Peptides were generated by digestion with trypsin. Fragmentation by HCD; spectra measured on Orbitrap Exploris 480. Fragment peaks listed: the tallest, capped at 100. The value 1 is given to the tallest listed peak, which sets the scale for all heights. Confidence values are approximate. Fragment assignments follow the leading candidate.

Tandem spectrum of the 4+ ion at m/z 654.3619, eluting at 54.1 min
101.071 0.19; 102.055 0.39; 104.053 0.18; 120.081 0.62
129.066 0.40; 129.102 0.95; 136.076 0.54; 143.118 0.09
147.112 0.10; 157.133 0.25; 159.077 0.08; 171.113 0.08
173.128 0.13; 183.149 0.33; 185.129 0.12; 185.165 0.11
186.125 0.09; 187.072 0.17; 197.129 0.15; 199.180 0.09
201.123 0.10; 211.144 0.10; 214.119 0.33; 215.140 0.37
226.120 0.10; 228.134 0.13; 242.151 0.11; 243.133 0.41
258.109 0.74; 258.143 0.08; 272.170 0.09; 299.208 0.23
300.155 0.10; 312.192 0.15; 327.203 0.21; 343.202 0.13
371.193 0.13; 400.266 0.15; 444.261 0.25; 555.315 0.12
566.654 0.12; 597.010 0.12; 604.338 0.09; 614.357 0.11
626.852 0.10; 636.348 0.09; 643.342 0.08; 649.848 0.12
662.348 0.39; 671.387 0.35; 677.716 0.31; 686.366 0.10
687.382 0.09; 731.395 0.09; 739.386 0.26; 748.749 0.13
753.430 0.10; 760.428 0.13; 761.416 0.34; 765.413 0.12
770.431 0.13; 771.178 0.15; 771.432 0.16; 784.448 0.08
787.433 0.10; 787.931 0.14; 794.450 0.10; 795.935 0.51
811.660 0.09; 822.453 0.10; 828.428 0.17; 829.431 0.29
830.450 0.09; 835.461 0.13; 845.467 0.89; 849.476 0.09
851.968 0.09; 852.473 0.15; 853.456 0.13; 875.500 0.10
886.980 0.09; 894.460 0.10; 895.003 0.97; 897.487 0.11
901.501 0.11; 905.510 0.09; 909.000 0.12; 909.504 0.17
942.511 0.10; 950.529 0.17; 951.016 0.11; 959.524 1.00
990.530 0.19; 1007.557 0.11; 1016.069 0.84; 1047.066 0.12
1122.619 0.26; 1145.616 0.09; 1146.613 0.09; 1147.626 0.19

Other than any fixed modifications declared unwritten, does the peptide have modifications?
Modifications to report: none.

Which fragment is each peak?
147.112,y1
894.460,y7
739.386,y12(2+)
795.935,y13(2+)
845.467,y14(2+)
895.003,y15(2+)
597.010,y15(3+)
959.524,y16(2+)
1016.069,y17(2+)
677.716,y17(3+)
1122.619,y20(2+)
748.749,y20(3+)
129.066,b2
258.109,b3
371.193,b4
942.511,b18(2+)
129.102,y1-H2O
258.143,y2-NH3
950.529,y16-H2O(2+)
951.016,y16-NH3(2+)
1007.557,y17-NH3(2+)
851.968,b17-H2O(2+)
852.473,b17-NH3(2+)
101.071,a2
143.118,int LG-CO
157.133,int LA-CO
159.077,int GE-CO
171.113,int LG
185.129,int LA
187.072,int GE
214.119,int GGV
215.140,int EL-CO
228.134,int LN
243.133,int EL
300.155,int GEL
327.203,int VLN
102.055,E immonium
136.076,Y immonium

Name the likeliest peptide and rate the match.
AGELGGVLEVVLNRLAEYQEKAQK
Estimated confidence: high, 99%
Could also be: none

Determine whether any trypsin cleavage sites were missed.
The sequence shows 2: after R14 and K21.

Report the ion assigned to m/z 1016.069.
m/z 1016.069 represents y17(2+), namely the last 17 residues (LEVVLNRLAEYQEKAQK), charge 2+.

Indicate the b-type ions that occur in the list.
b2, b3, b4 and b18.